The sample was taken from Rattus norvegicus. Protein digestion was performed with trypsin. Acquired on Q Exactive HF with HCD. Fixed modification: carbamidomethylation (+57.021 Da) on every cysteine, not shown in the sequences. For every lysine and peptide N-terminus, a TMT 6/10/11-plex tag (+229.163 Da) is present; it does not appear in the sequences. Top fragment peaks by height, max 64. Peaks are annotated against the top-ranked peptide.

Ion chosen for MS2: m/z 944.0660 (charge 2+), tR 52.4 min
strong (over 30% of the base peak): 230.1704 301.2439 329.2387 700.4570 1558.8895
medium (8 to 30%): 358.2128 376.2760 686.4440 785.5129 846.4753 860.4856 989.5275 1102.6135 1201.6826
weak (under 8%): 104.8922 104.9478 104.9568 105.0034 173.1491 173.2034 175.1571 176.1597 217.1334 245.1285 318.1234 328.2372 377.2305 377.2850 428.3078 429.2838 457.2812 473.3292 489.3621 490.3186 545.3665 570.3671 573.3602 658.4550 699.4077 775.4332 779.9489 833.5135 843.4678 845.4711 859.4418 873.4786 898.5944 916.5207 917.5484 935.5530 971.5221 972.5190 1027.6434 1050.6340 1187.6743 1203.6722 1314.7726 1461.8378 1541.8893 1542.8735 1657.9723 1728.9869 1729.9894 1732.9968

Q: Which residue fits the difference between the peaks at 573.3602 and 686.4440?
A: Difference 113.0838, in line with leucine or isoleucine (L/I) (residue mass 113.0841).

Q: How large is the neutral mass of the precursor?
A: 1886.117 Da = 2 × (m/z − 1.00728).

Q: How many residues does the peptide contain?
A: It contains 12 residues.

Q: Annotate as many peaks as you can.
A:
m/z 376.2760: y1
m/z 489.3621: y2
m/z 700.4570: y4
m/z 860.4856: y5
m/z 989.5275: y6
m/z 1102.6135: y7
m/z 1201.6826: y8
m/z 1314.7726: y9
m/z 1461.8378: y10
m/z 1558.8895: y11
m/z 779.9489: y11^2
m/z 329.2387: b1
m/z 573.3602: b3
m/z 686.4440: b4
m/z 785.5129: b5
m/z 898.5944: b6
m/z 1027.6434: b7
m/z 1187.6743: b8
m/z 843.4678: y5-NH3
m/z 971.5221: y6-H2O
m/z 301.2439: a1
m/z 545.3665: a3
m/z 935.5530: precursor-NH3^2
m/z 217.1334: internal PF-CO
m/z 245.1285: internal PF
m/z 358.2128: internal PFL
m/z 457.2812: internal PFLV
m/z 570.3671: internal PFLVL
m/z 699.4077: internal PFLVLE
m/z 230.1704: intact tag
m/z 972.5190: y6-H2O+i

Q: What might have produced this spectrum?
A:
1. VPFLVLECPNLK - 0.99

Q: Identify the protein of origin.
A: Oligosaccharyltransferase complex subunit OSTC (Ostc, B0K025), residues 7 to 18.

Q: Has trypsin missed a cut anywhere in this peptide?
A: Count: 0.